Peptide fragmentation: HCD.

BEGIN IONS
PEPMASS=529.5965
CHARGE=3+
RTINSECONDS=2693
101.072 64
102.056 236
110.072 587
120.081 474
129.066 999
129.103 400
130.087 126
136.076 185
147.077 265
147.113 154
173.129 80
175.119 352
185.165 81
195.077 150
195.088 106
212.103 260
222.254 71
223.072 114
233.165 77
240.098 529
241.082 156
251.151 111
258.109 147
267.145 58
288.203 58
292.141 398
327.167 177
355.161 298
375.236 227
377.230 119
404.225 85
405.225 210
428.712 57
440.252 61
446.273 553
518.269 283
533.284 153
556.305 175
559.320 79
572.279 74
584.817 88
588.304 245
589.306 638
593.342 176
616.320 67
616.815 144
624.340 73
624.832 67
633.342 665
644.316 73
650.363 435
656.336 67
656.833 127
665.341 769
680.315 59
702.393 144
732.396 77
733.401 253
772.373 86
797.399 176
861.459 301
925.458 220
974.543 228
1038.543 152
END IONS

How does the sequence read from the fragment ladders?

The precursor ion at m/z 529.5965 carries charge 3+, so its neutral mass is 1585.768 Da.

y fragments, read from the C-terminus, starting with one water and one proton (19.018):
y1 175.119: +156.101 = R
y2 288.203: +113.084 = L/I
y3 375.236: +87.033 = S
y4 446.273: +71.037 = A
y5 593.342: +147.069 = F
y6 650.363: +57.021 = G
y7 797.399: +147.036 = M(+15.99)
y8 925.458: +128.059 = Q
y9 1038.543: +113.085 = L/I
Delta (MH+ - last y): 548.23 = an unassigned stretch

b ladder from the N-terminus, baseline proton = 1.007:
b2 258.109: +257.102 = a gap that fits A + W, or C(+57.02) + P, or E + Q (order open)
b3 355.161: +97.052 = P

The complement of y 1038.543 lies 194.08 from b 355.161: a gap that fits G + H (order open)

What the steps support is [gap 257.102]P[gap 194.08]LQM[Oxidation]GFASLR; they leave the rest open. L is written for L/I.

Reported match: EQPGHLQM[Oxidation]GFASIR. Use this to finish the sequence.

The gap of 257.102 is EQ, calculated 257.101.
The gap of 194.08 is GH, calculated 194.080.
Its calculated mass is 1585.767 Da, and the precursor gives 1585.768.

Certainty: near certain, 99%
Ions assigned:
m/z 101.072: immonium Q
m/z 102.056: a1
m/z 110.072: immonium H
m/z 120.081: immonium F
m/z 175.119: y1
m/z 195.088: int GH
m/z 240.098: b2-H2O
m/z 241.082: b2-NH3
m/z 251.151: int HL
m/z 258.109: b2
m/z 288.203: y2
m/z 292.141: int PGH
m/z 327.167: a3
m/z 355.161: b3
m/z 375.236: y3
m/z 405.225: int PGHL
m/z 446.273: y4
m/z 533.284: int PGHLQ
m/z 556.305: y10-CH4SO²⁺
m/z 584.817: y11-CH4SO²⁺
m/z 588.304: y10²⁺
m/z 593.342: y5
m/z 616.815: y11²⁺
m/z 633.342: y6-NH3
m/z 644.316: b6-H2O
m/z 650.363: y6
m/z 656.336: y12-H2O²⁺
m/z 656.833: y12-NH3²⁺
m/z 665.341: y12²⁺
m/z 680.315: int PGHLQM[Oxidation]
m/z 733.401: y7-CH4SO
m/z 772.373: b7-H2O
m/z 797.399: y7
m/z 861.459: y8-CH4SO
m/z 925.458: y8
m/z 974.543: y9-CH4SO
m/z 1038.543: y9